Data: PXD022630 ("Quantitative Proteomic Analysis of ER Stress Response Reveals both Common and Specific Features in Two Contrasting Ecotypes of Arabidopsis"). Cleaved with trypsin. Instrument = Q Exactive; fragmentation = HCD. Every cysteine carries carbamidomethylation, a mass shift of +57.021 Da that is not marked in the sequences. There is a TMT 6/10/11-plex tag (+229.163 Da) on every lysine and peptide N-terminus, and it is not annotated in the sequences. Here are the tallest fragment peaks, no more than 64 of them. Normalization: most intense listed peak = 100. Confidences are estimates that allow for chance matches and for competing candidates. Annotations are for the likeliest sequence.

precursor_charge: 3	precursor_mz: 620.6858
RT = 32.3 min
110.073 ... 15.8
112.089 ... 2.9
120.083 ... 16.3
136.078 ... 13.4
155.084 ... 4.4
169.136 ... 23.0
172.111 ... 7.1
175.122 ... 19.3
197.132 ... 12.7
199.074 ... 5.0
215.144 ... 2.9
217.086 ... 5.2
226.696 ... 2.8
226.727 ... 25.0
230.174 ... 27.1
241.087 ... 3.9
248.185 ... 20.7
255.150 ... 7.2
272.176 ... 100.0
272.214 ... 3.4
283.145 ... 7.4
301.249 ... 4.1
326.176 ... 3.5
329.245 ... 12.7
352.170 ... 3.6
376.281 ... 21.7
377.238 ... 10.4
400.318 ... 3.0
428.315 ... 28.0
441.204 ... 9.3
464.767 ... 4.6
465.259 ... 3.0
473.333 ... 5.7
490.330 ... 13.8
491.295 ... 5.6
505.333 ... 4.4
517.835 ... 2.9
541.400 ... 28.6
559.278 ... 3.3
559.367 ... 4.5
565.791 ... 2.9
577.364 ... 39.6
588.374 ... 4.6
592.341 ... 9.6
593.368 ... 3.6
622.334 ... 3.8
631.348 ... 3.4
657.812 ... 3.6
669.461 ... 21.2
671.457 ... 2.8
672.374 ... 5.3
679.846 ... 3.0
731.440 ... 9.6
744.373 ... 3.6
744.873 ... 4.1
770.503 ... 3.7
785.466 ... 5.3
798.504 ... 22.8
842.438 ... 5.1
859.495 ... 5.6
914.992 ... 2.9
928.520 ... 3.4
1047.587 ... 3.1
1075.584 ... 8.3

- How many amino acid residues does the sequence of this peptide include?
  Peptide length = 15 residues.

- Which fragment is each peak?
  y2: 272.176
b3: 577.364
tag ion: 230.174
y1: 175.122
immonium F: 120.083
b2: 490.330
b1: 377.238
b5: 731.440
b8: 1075.584
PGQ internal: 283.145
y2-NH3: 255.150
b6: 859.495
y7: 785.466
y6: 672.374
b7-H2O: 928.520
a8: 1047.587
immonium R-NH3: 112.089

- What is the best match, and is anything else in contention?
  FLSPGQSEILTADPR
Conf.: firm, 99%
Other possibilities: -